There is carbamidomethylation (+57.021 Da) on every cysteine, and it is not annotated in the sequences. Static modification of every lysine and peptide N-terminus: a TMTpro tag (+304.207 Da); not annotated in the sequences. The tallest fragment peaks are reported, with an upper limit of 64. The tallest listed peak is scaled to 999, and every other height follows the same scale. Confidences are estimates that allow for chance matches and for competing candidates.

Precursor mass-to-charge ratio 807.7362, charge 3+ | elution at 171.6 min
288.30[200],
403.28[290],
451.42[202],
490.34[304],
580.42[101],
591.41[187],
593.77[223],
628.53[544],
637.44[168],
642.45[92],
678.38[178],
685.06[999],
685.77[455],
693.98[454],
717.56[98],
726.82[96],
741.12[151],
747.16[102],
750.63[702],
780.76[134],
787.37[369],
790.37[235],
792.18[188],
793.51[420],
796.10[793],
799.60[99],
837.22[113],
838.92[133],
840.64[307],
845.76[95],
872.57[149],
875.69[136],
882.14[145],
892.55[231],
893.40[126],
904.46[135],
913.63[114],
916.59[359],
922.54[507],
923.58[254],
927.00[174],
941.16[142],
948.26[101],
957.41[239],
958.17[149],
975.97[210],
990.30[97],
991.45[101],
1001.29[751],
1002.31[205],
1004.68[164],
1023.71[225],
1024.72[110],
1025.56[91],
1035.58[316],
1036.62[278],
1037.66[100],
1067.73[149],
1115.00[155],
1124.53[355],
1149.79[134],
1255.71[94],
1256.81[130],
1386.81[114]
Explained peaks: {"288.30": "y2", "403.28": "y3", "490.34": "y4", "591.41": "y5", "678.38": "y6", "793.51": "y7", "922.54": "y8", "1035.58": "y9", "892.55": "b5", "1023.71": "b6", "1386.81": "b9", "693.98": "b9 2+", "750.63": "b10 2+", "872.57": "b12 2+", "1067.73": "b16 2+", "1124.53": "b17 2+", "904.46": "y8-H2O", "1255.71": "b8-H2O", "685.06": "b9-H2O 2+", "1001.29": "b15-H2O 2+", "893.40": "b5 isotope", "923.58": "y8 isotope", "1024.72": "b6 isotope"}
Top hit: FLDPDMYSLLEDSTSDLR
Posterior probability: 99%
Alternative assignments: none close
Theoretical neutral mass: 2420.1742 Da | Precursor error: +5.2 ppm | Bonds covered: 11 of 17 | Source protein: GPN-loop GTPase 3 (GPN3, Q9UHW5) | Position in protein: 190-207 | Taxon: Homo sapiens | Measured neutral mass: 2420.187 Da | Order taken from the database: F1-D5, Y7-L9

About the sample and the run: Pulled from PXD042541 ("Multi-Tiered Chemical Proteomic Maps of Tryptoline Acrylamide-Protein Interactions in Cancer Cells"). Sample source (organism): Homo sapiens. Sample conditions: strain: Ramos; material: cells. Protease: trypsin. Fragmentation by CID. Low-resolution MS/MS; allow 0.5 m/z on fragment masses.